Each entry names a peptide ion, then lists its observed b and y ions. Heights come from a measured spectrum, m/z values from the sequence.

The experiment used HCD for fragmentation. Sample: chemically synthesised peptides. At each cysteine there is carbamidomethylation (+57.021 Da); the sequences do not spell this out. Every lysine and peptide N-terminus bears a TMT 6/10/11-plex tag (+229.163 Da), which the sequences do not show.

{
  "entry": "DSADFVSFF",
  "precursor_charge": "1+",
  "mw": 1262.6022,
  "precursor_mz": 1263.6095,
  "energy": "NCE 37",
  "ms2": [[618.293,10000,"b4"],[765.362,2900,"b5"],[345.197,1100,"b1"],[432.229,900,"b2"],[864.430,900,"b6"],[503.266,700,"b3"],[951.462,400,"b7"]]
}

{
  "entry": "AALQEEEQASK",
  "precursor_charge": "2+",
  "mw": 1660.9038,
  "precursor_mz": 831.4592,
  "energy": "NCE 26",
  "ms2": [[485.328,10000,"b3"],[301.207,8198,"b1"],[372.244,8198,"b2"],[463.308,7900,"y2"],[613.387,7900,"b4"],[742.430,7202,"b5"],[662.403,6699,"y4"],[920.489,6201,"y6"],[1177.590,6099,"y8"],[376.276,5898,"y1"],[534.345,5801,"y3"],[871.472,5801,"b6"],[1049.531,5400,"y7"],[791.446,5298,"y5"],[1000.515,5000,"b7"],[1361.711,4900,"y10"],[1128.573,4099,"b8"],[1199.611,4099,"b9"],[1290.674,3799,"y9"]]
}

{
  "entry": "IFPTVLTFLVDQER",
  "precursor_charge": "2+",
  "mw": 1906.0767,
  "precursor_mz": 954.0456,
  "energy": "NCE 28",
  "ms2": [[343.254,10000,"b1"],[490.323,10000,"b2"],[432.220,5498,"y3"],[1417.769,4099,"y12"],[175.119,2200,"y1"],[1564.837,2200,"y13"],[900.576,1200,"b6"],[1120.600,1200,"y9"],[782.922,1000,"y13^2+"],[787.492,1000,"b5"],[1475.871,800,"b11"],[688.423,600,"b4"],[1007.516,600,"y8"],[547.247,500,"y4"],[906.468,500,"y7"],[1001.623,400,"b7"],[1261.776,300,"b9"]]
}

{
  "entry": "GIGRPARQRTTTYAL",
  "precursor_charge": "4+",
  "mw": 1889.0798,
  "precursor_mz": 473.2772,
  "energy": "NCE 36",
  "ms2": [[132.102,10000,"y1"],[307.203,4724,"b4^2+"],[563.323,4065,"b13^3+"],[508.969,3186,"b12^3+"],[203.139,2747,"y2"],[400.276,1208,"b2"],[457.297,1099,"b3"],[745.913,1099,"y13^2+"],[587.002,879,"b14^3+"],[639.352,879,"y11^2+"],[407.921,769,"b9^3+"],[287.192,659,"b1"],[475.286,549,"b11^3+"],[313.201,330,"b7^3+"],[441.604,330,"b10^3+"],[535.306,330,"y14^3+"],[844.481,330,"b13^2+"],[355.729,220,"b5^2+"],[391.248,220,"b6^2+"]]
}

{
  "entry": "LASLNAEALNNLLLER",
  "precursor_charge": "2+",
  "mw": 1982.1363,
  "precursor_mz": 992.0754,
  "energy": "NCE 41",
  "ms2": [[343.254,10000,"b1"],[501.323,7998,"b3"],[175.119,7500,"y1"],[414.291,7202,"b2"],[728.450,5601,"b5"],[928.530,4500,"b7"],[999.567,4299,"b8"],[1055.621,3201,"y9"],[799.488,3101,"b6"],[614.407,3000,"b4"],[1369.743,1801,"y12"],[530.330,1500,"y4"],[1255.700,1500,"y11"],[1640.897,1500,"y15"],[643.414,1400,"y5"],[417.246,1200,"y3"],[1569.859,1200,"y14"],[304.162,1100,"y2"],[757.457,1100,"y6"],[871.500,1100,"y7"],[1184.663,1100,"y10"],[1112.651,1000,"b9"],[984.584,900,"y8"],[1482.828,900,"y13"],[1226.694,500,"b10"],[1340.737,500,"b11"],[1809.032,300,"b15"],[1453.821,100,"b12"]]
}